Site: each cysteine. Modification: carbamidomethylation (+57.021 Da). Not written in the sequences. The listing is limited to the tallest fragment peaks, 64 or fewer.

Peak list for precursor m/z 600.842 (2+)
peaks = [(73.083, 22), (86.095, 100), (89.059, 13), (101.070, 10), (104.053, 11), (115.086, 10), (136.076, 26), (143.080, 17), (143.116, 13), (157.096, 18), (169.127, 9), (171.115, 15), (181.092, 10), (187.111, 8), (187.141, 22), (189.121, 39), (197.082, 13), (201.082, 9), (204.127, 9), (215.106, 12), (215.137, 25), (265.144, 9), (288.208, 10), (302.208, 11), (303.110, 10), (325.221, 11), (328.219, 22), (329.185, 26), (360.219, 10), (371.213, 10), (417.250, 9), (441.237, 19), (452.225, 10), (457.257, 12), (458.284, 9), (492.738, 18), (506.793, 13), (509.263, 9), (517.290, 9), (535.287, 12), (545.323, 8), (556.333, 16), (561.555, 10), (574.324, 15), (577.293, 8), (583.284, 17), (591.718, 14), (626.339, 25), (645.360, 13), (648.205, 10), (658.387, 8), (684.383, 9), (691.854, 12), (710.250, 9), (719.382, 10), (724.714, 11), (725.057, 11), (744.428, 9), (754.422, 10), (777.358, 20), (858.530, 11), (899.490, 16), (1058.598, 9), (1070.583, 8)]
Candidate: TILEVQSQLGI - highly likely
Elemental formula: C53H93N13O18 | Backbone bonds with an ion: 7 of 10 | Protein match: L-lactate dehydrogenase (L484_019051, W9R4S2) | Position in protein: 340-350
Assignments:
- 189.121: y2
- 302.208: y3
- 517.290: y5
- 645.360: y6
- 744.428: y7
- 215.137: b2
- 328.219: b3
- 457.257: b4
- 556.333: b5
- 684.383: b6
- 899.490: b8
- 187.141: a2
- 86.095: L/I immonium
- 101.070: Q immonium

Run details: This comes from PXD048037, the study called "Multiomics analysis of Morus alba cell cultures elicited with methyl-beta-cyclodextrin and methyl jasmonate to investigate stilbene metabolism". The sample was sourced from Morus alba. enzyme=trypsin. Peptides were fragmented with CID and the spectra were recorded on 6550 iFunnel Q-TOF LC/MS.